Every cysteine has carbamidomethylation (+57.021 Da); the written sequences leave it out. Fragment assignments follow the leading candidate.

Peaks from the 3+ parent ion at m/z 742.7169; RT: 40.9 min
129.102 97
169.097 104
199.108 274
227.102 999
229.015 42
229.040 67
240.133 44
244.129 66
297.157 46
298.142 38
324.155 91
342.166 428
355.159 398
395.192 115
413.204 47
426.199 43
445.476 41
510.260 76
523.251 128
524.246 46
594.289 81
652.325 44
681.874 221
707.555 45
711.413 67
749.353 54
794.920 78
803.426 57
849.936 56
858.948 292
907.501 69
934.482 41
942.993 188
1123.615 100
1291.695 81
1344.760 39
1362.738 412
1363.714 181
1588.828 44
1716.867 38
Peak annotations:
ion	m/z
y2-H2O	227.10
y3	342.17
b13	1362.74
internal PEQ	355.16
b16++	858.95
b13++	681.87
b18++	942.99
internal PEQPA	523.25
y4-H2O	395.19
internal PA	169.10
b10	1123.62
y3-H2O	324.16
internal PAAPEQ	594.29
b12	1291.70
b15++	794.92
y5	510.26
b6	711.41
b16-H2O++	849.94
y7-H2O	749.35
y4	413.20
internal QPA	297.16
b15	1588.83
internal PAA	240.13
internal APEQ	426.20
b18-NH3++	934.48
internal EPA	298.14
Best match: KTKPQQPVSEPAAPEQPAPEP
Probability: 0.90
PTMs: none
Molecular formula: C98H156N26O33
Calculated mass: 2225.1328 Da
Precursor error: -1.8 ppm
Share of listed intensity explained: 79%
Bond coverage: 8 of 20
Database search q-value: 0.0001
Source protein: Rabphilin-3A (RPH3A, Q9Y2J0)
Protein's organism: Homo sapiens
Neutral mass: 2225.129 Da
Order not shown by the fragments: K1-Q6, P7-E10, P11-A12, P14-E15, P19-P21

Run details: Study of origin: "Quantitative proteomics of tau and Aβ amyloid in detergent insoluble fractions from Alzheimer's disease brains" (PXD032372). The sample was taken from Homo sapiens. The sample: material: frontal cortex; clinical group: Alzheimer's disease. Protein cleavage by Lys-N. MS2 spectra: HCD, acquired on Orbitrap Eclipse.